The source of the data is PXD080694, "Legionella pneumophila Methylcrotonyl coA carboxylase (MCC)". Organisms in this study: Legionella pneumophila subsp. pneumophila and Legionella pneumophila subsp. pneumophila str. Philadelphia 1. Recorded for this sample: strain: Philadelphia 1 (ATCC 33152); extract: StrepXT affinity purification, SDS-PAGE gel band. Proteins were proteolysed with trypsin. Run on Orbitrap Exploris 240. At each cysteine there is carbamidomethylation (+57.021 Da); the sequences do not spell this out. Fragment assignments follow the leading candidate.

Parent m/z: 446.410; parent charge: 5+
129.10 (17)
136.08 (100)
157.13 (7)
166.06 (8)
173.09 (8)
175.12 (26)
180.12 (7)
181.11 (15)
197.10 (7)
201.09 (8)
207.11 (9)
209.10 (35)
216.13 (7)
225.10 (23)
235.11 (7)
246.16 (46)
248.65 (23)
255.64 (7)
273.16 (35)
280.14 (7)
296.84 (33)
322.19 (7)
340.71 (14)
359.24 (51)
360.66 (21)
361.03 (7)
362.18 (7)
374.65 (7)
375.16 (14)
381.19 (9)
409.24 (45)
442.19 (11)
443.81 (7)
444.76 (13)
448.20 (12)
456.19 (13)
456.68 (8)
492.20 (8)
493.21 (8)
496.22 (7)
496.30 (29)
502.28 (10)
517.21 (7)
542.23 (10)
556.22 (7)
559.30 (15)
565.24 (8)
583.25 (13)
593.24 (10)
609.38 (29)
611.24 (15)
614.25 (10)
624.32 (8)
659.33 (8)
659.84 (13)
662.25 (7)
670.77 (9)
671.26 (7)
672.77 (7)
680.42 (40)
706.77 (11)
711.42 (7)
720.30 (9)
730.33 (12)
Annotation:
175.12 → y1 +R
246.16 → y2 +A
359.24 → y3 +L
180.12 → y3^2+
496.30 → y4 +H
248.65 → y4^2+
609.38 → y5 +L
680.42 → y6 +A
340.71 → y6^2+
409.24 → y7^2+ +H
273.16 → y7^3+
444.76 → y8^2+ +A
296.84 → y8^3+
502.28 → y9^2+ +D
559.30 → y10^2+ +N
659.33 → y12^2+ +AE
225.10 → b2 +HS
381.19 → b4 +GV
496.22 → b5 +S(+27.99)
611.24 → b6 +D
374.65 → b7^2+ +H
456.19 → b8^2+ +Y
556.22 → b10^2+ +AE
670.77 → b12^2+ +ND
593.24 → b6-H2O
662.25 → b12-NH3^2+
197.10 → a2
583.25 → a6
173.09 → AE-CO internal
181.11 → AH-CO internal
201.09 → AE internal
207.11 → YA-CO internal
209.10 → AH internal
235.11 → YA internal
280.14 → AHA internal
322.19 → HAL internal
136.08 → immonium Y
659.84 → y12^2+ isotope
Peptide call: HSGVS(+27.99)DHYAENDAHALHLAR, 65%; alternatively (+27.99)-HSGVSDHYAENDAHALHLAR, 10%; alternatively anything else, 25%
The doubt is over which residue is modified.